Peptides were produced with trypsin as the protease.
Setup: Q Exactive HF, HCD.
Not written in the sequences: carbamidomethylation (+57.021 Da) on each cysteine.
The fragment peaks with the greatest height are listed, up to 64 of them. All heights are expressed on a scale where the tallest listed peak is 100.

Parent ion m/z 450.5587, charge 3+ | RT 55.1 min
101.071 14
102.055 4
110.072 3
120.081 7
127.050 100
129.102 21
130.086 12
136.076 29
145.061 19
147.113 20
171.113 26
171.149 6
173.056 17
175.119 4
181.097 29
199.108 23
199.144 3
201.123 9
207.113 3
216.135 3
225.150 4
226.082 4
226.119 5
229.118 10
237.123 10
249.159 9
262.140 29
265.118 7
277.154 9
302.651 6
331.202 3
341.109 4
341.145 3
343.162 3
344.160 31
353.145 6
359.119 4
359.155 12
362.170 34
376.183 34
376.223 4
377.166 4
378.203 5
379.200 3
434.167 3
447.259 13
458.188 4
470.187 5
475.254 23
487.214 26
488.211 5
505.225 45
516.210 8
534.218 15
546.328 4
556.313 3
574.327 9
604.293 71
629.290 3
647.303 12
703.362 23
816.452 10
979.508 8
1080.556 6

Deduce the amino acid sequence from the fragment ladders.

The 3+ precursor ion, m/z 450.5587, has neutral mass 1348.654 Da.

Reading the y ions from the C-terminus, with water plus a proton (19.018) as the start:
y1 147.113: +128.095 = K
y2 262.140: +115.027 = D
y3 376.183: +114.043 = N
y4 505.225: +129.042 = E
y5 604.293: +99.068 = V
y6 703.362: +99.069 = V
y7 816.452: +113.090 = L/I
y8 979.508: +163.056 = Y
y9 1080.556: +101.048 = T
Subtract the last y ion from the whole peptide (MH+): 269.11 = an unread stretch

We read the b series from the N-terminus, starting from a proton (1.007):
b2 173.056: +172.049 = tentatively D + G, order unknown
b 534.218: +361.162 = an unread stretch
b 647.303: +113.085 = L/I

Joining the ladders at b 173.056 and y 1080.556: 97.06 = P

These steps get as far as [172.049]PTYLVVENDK, leaving the gaps open. Read L as L or I.

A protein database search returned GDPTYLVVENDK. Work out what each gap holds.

172.049 Da is GD, whose residues add up to 172.048.
Whole peptide: calculated 1348.651 Da, measured 1348.654.

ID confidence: 0.99
Assignments:
102.055 immonium E
129.102 y1-H2O
130.086 y1-NH3
136.076 immonium Y
145.061 a2
147.113 y1
171.113 PT-CO internal
171.149 VV-CO internal
173.056 b2
181.097 PT-H2O internal
199.108 PT internal
199.144 VV internal
201.123 VE-CO internal
229.118 VE internal
237.123 TY-CO internal
249.159 YL-CO internal
262.140 y2
265.118 TY internal
277.154 YL internal
302.651 y5(2+)
341.109 END-H2O internal
343.162 VEN internal
344.160 PTY-H2O internal
353.145 b4-H2O
359.119 END internal
359.155 y3-NH3
362.170 PTY internal
376.183 y3
376.223 YLV internal
378.203 TYL internal
458.188 VEND internal
475.254 PTYL internal
487.214 y4-H2O
505.225 y4
516.210 b5-H2O
534.218 b5
574.327 PTYLV internal
604.293 y5
629.290 b6-H2O
647.303 b6
703.362 y6
816.452 y7
979.508 y8
1080.556 y9